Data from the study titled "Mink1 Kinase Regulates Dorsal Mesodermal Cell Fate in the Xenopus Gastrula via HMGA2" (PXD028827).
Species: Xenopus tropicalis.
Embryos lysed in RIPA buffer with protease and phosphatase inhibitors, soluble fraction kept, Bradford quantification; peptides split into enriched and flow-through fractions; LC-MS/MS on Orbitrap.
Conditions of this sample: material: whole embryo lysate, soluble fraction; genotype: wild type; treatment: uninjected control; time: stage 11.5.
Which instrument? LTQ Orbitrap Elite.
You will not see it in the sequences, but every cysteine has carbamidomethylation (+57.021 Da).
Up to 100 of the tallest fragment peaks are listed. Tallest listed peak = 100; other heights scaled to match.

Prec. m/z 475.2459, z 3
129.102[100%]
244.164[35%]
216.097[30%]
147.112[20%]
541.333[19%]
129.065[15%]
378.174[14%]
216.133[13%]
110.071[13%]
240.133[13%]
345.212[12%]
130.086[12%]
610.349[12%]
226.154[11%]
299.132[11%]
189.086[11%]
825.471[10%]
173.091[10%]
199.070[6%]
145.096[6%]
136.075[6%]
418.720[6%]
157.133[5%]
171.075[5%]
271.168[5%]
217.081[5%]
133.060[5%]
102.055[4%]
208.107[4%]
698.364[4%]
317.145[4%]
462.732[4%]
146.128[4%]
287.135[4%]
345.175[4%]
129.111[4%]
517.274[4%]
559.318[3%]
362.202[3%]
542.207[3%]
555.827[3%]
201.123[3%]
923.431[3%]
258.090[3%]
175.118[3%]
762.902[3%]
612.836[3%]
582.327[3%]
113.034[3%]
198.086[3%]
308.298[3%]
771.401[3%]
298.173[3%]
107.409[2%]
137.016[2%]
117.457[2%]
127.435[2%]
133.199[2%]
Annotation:
- y1, 147.112
- y2, 244.164
- y3, 345.212
- y5, 541.333
- y5(2+), 271.168
- y7(2+), 418.720
- b2, 216.097
- b3, 317.145
- y1-H2O, 129.102
- y1-NH3, 130.086
- y2-H2O, 226.154
- y6-H3PO4, 610.349
- y8-H3PO4, 825.471
- y11-H3PO4(2+), 555.827
- b2-H2O, 198.086
- b2-NH3, 199.070
- b3-H2O, 299.132
- int(NTA), 287.135
- int(PVT), 298.173
Best hit: TNTAISKS(+79.97)PVTPK (fairly high); else TNTAIS(+79.97)KSPVTPK (very low)
Mods: phosphorylation on S8
Formula: C58H103N16O23P
Theoretical neutral mass: 1422.7120 Da
Precursor error: +2.7 ppm
Matched intensity: 60%
Cleavages seen: 7 of 12
Stretches of unproven order: T1-N2, A4-S6, K7-S8, P9-V10